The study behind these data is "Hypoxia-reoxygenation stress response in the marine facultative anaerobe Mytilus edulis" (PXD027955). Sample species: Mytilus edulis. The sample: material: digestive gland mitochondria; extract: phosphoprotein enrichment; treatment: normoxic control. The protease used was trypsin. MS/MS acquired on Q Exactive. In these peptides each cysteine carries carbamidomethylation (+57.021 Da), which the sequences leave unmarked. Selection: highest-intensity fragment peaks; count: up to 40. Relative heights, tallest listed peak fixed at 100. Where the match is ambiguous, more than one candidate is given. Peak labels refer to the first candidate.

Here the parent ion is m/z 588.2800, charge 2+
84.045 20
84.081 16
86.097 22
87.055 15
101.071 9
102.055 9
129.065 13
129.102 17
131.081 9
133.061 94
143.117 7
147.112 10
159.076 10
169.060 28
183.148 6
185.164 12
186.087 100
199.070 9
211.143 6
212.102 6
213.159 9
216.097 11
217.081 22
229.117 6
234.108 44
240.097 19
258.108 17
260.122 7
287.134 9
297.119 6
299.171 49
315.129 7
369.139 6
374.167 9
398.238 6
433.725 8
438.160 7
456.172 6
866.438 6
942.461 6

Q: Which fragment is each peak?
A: 84.05: immonium E-H2O; 86.10: immonium L/I; 87.06: immonium N; 101.07: immonium Q; 102.06: immonium E; 131.08: SA-CO internal; 133.06: y1; 159.08: SA internal; 169.06: b2-NH3; 185.16: LV-CO internal; 186.09: b2; 213.16: LV internal; 216.10: y2-H2O; 217.08: y2-NH3; 229.12: VE internal; 234.11: y2; 240.10: EQ-H2O internal; 258.11: EQ internal; 260.12: SAT internal; 287.13: y3-H2O; 299.17: b3; 374.17: y4-H2O; 398.24: b4

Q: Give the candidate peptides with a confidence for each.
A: GQLVEQESATN
Confidence: 99%

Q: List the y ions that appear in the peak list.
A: y1 and y2.